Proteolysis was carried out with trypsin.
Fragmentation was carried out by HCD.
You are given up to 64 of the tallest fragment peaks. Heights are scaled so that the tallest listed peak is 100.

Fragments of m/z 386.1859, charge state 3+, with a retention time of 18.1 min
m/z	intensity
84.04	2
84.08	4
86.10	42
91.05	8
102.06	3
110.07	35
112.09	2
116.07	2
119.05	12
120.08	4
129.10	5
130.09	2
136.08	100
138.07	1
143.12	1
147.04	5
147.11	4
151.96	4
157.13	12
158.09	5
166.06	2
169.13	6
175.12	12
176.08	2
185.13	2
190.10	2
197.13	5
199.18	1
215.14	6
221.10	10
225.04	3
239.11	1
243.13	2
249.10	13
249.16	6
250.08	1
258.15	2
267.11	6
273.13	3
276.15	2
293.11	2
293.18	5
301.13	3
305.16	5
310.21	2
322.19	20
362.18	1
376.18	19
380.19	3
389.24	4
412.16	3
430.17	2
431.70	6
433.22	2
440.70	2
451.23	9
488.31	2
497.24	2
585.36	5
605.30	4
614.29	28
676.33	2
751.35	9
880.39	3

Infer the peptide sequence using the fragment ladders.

Charge 3+ and m/z 386.1859 put the neutral mass of the precursor at 1155.536 Da.

y fragments, read from the C-terminus, starting with one water and one proton (19.018):
y1 175.12: +156.10 = R
y2 322.19: +147.07 = F
y3 451.23: +129.04 = E
y4 614.29: +163.06 = Y
y5 751.35: +137.06 = H
y6 880.39: +129.04 = E
End of the y ladder to MH+: 276.15 = maybe L/I + Y; order not shown

The steps fix [276.15]EHYEFR, where a mass stands for residues that they leave open.

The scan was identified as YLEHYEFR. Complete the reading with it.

276.15 = YL (calculated 276.147)
The whole peptide comes to 1155.535 Da, against 1155.536 measured.

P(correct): 0.99
Fragment matches: imm E-H2O (84.04), imm L/I (86.10), imm E (102.06), imm H (110.07), imm R-NH3 (112.09), imm F (120.08), imm Y (136.08), y(1)-NH3 (158.09), y(1) (175.12), int. LE-CO (215.14), int. EH-CO (239.11), int. LE (243.13), int. EH-H2O (249.10), a(2) (249.16), int. EH (267.11), int. HY-CO (273.13), int. YE (293.11), int. HY (301.13), y(2)-NH3 (305.16), y(2) (322.19), int. LEH-H2O (362.18), y(5)++ (376.18), int. LEH (380.19), int. EHY-H2O (412.16), int. EHY (430.17), y(6)-H2O++ (431.70), y(3)-H2O (433.22), y(6)++ (440.70), y(3) (451.23), y(7)++ (497.24), y(4) (614.29), y(5) (751.35), y(6) (880.39)